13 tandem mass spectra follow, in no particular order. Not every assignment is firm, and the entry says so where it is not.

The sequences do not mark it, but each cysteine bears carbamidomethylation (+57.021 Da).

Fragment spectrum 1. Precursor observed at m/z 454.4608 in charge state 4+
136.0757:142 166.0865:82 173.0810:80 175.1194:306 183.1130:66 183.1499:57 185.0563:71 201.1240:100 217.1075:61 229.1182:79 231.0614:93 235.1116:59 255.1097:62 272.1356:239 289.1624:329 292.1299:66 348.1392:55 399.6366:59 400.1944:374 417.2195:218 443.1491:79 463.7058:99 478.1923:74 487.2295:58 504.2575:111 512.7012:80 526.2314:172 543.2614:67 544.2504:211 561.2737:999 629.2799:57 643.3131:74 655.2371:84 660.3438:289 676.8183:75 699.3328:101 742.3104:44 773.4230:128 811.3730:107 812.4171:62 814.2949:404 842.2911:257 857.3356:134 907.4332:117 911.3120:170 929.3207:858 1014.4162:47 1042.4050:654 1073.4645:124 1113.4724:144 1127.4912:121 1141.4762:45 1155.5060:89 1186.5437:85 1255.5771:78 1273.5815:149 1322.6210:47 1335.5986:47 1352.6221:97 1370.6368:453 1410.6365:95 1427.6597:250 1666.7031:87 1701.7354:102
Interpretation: unassigned

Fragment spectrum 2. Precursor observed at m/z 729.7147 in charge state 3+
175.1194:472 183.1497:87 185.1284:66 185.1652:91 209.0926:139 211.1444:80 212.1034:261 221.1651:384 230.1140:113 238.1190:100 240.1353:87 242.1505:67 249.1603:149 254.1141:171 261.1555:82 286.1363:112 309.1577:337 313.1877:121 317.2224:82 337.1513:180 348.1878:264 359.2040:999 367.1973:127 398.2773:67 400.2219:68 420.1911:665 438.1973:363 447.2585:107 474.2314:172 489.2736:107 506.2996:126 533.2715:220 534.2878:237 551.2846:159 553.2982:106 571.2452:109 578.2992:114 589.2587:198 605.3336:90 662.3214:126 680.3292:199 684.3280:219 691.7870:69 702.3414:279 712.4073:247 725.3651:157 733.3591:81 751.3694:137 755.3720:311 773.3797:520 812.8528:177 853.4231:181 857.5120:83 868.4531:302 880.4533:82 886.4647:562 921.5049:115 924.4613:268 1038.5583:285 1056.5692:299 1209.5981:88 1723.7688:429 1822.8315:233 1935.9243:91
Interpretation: unassigned

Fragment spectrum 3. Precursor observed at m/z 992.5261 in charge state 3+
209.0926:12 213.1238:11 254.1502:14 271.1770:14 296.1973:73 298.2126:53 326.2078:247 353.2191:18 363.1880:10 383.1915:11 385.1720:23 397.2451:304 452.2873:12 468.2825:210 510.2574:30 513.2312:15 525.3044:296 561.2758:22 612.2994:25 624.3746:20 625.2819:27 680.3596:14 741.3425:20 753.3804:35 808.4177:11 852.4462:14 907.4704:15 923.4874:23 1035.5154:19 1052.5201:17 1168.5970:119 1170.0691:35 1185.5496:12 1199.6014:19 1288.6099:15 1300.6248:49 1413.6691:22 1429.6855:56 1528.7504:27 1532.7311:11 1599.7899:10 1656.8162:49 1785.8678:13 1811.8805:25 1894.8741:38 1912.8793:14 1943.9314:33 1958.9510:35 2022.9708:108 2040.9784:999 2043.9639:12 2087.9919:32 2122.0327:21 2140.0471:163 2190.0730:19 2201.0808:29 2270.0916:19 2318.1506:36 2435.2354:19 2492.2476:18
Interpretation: unidentified

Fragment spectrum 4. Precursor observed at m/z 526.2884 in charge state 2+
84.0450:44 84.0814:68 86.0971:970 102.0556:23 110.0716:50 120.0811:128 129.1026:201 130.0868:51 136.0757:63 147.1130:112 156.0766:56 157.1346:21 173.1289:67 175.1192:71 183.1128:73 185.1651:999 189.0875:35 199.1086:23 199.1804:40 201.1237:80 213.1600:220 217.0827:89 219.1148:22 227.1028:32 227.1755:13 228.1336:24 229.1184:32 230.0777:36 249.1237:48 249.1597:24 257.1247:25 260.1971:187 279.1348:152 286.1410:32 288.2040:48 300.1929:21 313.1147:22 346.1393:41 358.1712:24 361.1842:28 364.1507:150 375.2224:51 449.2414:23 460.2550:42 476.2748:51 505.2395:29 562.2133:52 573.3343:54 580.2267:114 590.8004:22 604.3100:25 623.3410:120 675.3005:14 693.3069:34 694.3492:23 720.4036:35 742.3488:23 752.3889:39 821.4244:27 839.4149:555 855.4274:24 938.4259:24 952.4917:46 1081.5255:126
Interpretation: unidentified

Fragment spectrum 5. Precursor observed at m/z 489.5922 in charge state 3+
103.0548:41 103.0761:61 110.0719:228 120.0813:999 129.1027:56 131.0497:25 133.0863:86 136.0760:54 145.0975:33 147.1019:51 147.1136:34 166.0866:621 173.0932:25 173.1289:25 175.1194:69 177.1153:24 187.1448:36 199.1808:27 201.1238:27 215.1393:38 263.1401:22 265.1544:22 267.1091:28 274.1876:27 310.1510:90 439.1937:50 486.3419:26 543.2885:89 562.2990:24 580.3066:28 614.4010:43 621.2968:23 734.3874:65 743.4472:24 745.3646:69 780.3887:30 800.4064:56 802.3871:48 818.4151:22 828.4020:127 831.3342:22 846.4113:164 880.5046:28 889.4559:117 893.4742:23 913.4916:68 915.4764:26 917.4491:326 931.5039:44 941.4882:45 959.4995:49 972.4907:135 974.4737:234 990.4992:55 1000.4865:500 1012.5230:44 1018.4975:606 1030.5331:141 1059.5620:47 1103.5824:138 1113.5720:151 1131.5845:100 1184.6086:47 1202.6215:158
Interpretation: no reliable match

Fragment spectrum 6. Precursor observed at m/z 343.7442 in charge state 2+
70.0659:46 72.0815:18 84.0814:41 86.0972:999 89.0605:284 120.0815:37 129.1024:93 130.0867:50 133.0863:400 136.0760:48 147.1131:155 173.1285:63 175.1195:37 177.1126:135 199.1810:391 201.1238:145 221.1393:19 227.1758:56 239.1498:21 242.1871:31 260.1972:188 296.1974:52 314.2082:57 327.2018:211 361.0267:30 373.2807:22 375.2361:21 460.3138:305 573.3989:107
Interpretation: no confident match

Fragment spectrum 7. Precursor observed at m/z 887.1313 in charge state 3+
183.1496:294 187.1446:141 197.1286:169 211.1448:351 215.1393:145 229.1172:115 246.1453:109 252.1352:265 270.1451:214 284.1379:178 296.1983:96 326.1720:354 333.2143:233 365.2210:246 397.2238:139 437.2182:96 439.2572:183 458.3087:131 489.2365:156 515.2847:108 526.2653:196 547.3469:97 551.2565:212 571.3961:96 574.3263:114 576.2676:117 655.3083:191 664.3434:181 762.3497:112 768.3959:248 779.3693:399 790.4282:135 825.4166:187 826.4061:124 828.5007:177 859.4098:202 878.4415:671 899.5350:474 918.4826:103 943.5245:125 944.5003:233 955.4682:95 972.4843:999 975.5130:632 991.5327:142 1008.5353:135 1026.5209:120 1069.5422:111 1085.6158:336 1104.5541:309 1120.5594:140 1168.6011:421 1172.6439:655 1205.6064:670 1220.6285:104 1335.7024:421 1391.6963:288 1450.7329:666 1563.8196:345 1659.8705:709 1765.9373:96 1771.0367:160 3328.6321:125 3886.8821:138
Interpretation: not identified

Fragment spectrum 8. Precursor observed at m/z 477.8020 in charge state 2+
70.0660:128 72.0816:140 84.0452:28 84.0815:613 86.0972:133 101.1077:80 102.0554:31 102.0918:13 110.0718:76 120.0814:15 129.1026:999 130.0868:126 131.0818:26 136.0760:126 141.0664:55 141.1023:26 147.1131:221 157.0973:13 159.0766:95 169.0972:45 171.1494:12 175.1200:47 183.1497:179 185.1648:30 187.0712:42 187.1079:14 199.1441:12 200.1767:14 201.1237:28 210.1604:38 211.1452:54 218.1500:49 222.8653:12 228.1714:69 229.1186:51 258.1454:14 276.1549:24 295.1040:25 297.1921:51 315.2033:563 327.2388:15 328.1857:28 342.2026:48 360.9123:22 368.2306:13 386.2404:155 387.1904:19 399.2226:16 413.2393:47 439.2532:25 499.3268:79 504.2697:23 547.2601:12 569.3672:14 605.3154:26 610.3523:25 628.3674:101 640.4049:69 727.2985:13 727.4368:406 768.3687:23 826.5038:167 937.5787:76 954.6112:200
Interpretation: no confident match

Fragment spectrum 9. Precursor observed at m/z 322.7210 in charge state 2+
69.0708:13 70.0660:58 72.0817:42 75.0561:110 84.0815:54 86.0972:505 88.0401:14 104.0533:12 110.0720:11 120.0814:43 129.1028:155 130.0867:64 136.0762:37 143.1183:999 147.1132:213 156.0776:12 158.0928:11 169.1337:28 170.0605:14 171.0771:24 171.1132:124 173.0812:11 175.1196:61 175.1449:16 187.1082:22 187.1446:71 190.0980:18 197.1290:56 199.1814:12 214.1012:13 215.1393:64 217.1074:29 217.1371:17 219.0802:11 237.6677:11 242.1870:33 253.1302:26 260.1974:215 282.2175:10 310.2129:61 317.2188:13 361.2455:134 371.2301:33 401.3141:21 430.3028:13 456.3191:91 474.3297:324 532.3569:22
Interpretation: unassigned

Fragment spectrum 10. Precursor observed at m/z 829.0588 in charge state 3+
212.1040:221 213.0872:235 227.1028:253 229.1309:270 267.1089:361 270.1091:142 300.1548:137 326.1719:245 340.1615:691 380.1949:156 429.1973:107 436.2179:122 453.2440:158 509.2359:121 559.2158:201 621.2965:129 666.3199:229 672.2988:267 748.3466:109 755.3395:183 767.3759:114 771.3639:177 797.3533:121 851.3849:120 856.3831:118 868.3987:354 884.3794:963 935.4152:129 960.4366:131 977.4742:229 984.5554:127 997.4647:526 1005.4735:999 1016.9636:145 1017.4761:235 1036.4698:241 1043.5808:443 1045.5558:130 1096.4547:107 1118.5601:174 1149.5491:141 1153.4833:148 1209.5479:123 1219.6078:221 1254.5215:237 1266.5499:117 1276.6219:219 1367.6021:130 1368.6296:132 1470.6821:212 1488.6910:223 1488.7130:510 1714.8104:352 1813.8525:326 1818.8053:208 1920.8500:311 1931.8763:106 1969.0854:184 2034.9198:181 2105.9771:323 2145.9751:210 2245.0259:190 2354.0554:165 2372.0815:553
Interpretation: no confident match

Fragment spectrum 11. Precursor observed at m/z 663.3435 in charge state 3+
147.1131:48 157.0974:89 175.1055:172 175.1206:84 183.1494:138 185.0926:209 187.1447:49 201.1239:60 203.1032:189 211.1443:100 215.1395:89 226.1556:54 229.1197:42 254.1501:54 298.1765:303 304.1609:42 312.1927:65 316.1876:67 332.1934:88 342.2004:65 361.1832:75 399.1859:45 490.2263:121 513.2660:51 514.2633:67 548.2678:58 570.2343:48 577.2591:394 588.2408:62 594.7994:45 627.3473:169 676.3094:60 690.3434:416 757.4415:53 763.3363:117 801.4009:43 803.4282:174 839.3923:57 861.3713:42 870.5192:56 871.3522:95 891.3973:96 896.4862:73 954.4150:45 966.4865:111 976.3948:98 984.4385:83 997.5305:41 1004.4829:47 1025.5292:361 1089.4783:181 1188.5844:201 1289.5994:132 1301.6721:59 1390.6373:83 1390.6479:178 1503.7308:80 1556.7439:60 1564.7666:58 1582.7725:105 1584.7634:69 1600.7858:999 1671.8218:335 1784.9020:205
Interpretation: GVPTKLDLCSVTLQDGER [25%]; else none of these [75%]
Marked peaks: 157.0974 is b2, 175.1206 is y1, 361.1832 is y3, 254.1501 is b3, 226.1556 is a3, 304.1609 is y2

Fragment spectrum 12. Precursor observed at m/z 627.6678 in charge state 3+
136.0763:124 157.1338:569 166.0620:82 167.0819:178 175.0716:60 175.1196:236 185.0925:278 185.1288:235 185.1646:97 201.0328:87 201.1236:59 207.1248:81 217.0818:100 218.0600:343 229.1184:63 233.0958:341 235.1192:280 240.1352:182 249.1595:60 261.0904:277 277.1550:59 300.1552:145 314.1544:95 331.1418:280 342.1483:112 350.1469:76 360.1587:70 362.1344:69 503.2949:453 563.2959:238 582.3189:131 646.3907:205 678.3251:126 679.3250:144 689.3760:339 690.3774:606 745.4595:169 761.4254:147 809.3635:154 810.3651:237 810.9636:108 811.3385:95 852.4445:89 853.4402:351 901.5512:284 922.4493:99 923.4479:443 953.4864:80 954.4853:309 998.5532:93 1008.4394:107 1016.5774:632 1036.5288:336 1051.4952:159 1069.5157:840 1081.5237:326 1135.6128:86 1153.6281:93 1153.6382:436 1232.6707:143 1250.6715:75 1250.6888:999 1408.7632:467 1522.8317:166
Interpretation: unidentified

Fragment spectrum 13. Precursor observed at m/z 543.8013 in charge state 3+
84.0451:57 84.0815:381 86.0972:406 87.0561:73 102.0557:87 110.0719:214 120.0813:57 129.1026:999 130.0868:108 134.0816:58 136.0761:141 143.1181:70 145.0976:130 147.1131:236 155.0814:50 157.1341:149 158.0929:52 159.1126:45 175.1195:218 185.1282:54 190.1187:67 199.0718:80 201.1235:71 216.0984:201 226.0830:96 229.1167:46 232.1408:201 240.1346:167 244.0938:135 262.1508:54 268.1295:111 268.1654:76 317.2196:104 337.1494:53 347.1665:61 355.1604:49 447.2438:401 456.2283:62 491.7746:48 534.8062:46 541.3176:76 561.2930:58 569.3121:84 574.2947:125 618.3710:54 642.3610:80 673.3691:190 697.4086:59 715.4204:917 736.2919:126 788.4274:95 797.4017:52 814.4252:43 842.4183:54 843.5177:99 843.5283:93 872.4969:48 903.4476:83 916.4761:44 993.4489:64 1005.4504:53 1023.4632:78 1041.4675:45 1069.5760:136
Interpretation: none found

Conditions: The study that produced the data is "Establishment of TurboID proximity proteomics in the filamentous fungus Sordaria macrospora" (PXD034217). Organism(s): Sordaria macrospora. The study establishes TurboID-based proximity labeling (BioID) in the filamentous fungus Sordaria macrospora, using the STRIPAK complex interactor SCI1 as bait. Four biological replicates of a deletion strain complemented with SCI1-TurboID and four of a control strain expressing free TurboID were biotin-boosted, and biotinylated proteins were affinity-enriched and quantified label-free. Digestion of the proteins employed trypsin. Analysis was carried out on Q Exactive HF. Fragments with a clear isotope pattern were recalculated as singly charged ions.